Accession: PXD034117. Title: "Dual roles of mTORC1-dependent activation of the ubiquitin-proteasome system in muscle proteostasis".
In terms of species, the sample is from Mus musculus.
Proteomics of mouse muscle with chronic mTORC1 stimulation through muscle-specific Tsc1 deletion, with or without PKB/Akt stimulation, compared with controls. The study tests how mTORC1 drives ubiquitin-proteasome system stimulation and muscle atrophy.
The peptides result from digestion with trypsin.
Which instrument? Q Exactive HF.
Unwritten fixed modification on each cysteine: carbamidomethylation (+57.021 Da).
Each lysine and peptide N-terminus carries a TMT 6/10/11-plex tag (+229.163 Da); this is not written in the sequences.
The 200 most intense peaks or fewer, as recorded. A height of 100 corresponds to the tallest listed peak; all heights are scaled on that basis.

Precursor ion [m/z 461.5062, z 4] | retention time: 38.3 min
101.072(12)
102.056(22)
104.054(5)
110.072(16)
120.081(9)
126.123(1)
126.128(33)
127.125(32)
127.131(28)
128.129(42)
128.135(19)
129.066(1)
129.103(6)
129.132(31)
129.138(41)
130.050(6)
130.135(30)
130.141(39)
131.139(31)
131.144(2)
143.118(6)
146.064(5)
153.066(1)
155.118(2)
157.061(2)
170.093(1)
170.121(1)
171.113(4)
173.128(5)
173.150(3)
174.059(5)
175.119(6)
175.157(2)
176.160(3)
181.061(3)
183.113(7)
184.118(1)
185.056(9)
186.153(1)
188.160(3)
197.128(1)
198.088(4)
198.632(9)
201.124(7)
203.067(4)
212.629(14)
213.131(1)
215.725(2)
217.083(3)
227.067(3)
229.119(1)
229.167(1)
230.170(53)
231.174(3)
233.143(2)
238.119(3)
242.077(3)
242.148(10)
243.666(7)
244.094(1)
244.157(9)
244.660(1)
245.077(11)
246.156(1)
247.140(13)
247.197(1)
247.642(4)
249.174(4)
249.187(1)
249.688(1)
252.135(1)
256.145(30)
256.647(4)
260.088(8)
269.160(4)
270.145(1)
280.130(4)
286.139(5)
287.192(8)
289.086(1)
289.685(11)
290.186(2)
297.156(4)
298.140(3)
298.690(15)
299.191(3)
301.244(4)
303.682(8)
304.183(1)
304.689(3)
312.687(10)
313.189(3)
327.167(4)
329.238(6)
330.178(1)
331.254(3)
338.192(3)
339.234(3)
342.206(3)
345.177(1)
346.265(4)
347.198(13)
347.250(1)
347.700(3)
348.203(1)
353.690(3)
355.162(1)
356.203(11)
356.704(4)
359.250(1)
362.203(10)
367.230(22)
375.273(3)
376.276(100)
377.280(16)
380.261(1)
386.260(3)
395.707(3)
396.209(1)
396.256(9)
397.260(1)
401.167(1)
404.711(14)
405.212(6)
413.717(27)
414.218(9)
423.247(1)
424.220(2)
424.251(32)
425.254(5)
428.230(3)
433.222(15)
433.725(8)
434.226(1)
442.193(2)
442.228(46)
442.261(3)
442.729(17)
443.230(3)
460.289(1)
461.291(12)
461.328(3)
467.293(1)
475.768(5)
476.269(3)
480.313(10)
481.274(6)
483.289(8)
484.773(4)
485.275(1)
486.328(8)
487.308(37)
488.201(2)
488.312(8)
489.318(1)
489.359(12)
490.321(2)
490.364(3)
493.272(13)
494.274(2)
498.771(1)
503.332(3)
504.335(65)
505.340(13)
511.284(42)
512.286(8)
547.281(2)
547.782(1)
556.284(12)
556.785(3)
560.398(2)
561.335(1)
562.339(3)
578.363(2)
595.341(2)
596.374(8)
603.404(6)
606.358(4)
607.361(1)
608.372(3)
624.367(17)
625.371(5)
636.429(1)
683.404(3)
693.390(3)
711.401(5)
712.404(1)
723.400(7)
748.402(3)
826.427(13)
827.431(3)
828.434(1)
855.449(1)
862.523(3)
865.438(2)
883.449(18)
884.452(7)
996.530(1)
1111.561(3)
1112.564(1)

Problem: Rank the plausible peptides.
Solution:
* GHSLSDGLDEVQK, confident, 99%

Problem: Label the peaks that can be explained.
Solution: 101.072 is immonium Q | 102.056 is immonium E | 110.072 is immonium H | 126.123 is reporter | 126.128 is reporter | 127.125 is reporter | 127.131 is reporter | 128.129 is reporter | 128.135 is reporter | 129.132 is reporter | 129.138 is reporter | 130.135 is reporter | 130.141 is reporter | 131.139 is reporter | 131.144 is reporter | 143.118 is GL-CO internal | 171.113 is GL internal | 173.128 is SL-CO internal | 183.113 is SL-H2O internal | 184.118 is SL-H2O internal M+1 | 185.056 is SD-H2O internal | 201.124 is SL internal | 203.067 is SD internal | 212.629 is b2++ | 213.131 is b2++ M+1 | 217.083 is DE-CO internal | 227.067 is DE-H2O internal | 229.119 is LD internal | 230.170 is intact tag | 231.174 is intact tag M+1 | 242.077 is SDG-H2O internal | 244.157 is y2-NH3++ | 244.660 is y2-NH3++ M+1 | 245.077 is DE internal | 247.140 is b3-H2O++ | 247.642 is b3-H2O++ M+1 | 256.145 is b3++ | 256.647 is b3++ M+1 | 260.088 is SDG internal | 286.139 is DGL internal | 287.192 is b1 | 303.682 is b4-H2O++ | 304.183 is b4-H2O++ M+1 | 312.687 is b4++ | 313.189 is b4++ M+1 | 347.198 is b5-H2O++ | 347.700 is b5-H2O++ M+1 | 348.203 is b5-H2O++ M+2 | 356.203 is b5++ | 356.704 is b5++ M+1 | 359.250 is y1-NH3 | 376.276 is y1 | 377.280 is y1 M+1 | 396.256 is a2 | 397.260 is a2 M+1 | 401.167 is DGLD internal | 404.711 is b6-H2O++ | 405.212 is b6-H2O++ M+1 | 413.717 is b6++ | 414.218 is b6++ M+1 | 424.251 is b2 | 425.254 is b2 M+1 | 433.222 is b7-H2O++ | 433.725 is b7-H2O++ M+1 | 434.226 is b7-H2O++ M+2 | 442.228 is b7++ | 442.729 is b7++ M+1 | 443.230 is b7++ M+2 | 483.289 is a3 | 486.328 is y2-H2O | 487.308 is y2-NH3 | 488.312 is y2-NH3 M+1 | 489.318 is y2-NH3 M+2 | 493.272 is b3-H2O | 494.274 is b3-H2O M+1 | 498.771 is b8++ | 504.335 is y2 | 505.340 is y2 M+1 | 511.284 is b3 | 512.286 is b3 M+1 | 547.281 is b9-H2O++ | 547.782 is b9-H2O++ M+1 | 556.284 is b9++ | 556.785 is b9++ M+1 | 596.374 is a4 | 603.404 is y3 | 606.358 is b4-H2O | 607.361 is b4-H2O M+1 | 624.367 is b4 | 625.371 is b4 M+1 | 683.404 is a5 | 693.390 is b5-H2O | 711.401 is b5 | 712.404 is b5 M+1 | 826.427 is b6 | 827.431 is b6 M+1 | 828.434 is b6 M+2 | 855.449 is a7 | 865.438 is b7-H2O | 883.449 is b7 | 884.452 is b7 M+1 | 996.530 is b8 | 1111.561 is b9 | 1112.564 is b9 M+1

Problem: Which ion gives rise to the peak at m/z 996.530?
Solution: m/z 996.530 represents b8, namely the first 8 residues (GHSLSDGL), charge 1+.

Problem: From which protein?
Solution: Metaxin-2 (Mtx2, O88441), residues 96 to 108.

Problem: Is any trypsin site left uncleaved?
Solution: No site was missed.

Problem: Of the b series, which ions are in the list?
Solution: b1, b2, b3, b4, b5, b6, b7, b8 and b9.